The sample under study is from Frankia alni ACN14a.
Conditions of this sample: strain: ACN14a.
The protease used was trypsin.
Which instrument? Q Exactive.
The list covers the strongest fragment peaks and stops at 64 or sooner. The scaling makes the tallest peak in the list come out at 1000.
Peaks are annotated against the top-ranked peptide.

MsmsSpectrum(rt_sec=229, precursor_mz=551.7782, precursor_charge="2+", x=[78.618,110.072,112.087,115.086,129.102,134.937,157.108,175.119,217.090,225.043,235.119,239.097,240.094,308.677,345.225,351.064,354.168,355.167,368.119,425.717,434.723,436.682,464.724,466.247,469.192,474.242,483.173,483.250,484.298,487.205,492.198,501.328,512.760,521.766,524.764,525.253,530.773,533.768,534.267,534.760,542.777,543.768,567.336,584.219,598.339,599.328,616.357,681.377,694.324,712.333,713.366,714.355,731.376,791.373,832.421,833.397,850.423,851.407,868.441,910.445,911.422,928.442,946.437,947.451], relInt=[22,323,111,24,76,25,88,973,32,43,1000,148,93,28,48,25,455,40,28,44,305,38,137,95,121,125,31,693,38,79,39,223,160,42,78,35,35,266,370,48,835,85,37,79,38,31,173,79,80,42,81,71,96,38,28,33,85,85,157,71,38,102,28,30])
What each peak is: {"y1": 175.119, "y4": 501.328, "y5": 616.357, "y5++": 308.677, "y6": 731.376, "y7": 868.441, "y7++": 434.723, "y8++": 483.250, "b2": 235.119, "b4": 487.205, "b8": 928.442, "b8++": 464.724, "y1-H2O": 157.108, "y4-NH3": 484.298, "y5-H2O": 598.339, "y5-NH3": 599.328, "y6-H2O": 713.366, "y6-NH3": 714.355, "y7-H2O": 850.423, "y7-NH3": 851.407, "y7-H2O++": 425.717, "y8-H2O++": 474.242, "b3-H2O": 354.168, "b4-H2O": 469.192, "b5-H2O": 584.219, "b8-NH3": 911.422, "prec-H2O++": 542.777, "int. HDD": 368.119, "imm. H": 110.072, "imm. R-NH3": 112.087}
Best candidate: HPHDDGLRR
Assignment confidence: very high
Alternative assignments: none in contention
Molecular formula: C45H71N19O14; Error: -0.9 ppm; Explained intensity: 74%; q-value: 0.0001; Residues whose order the peaks leave open: G6-R8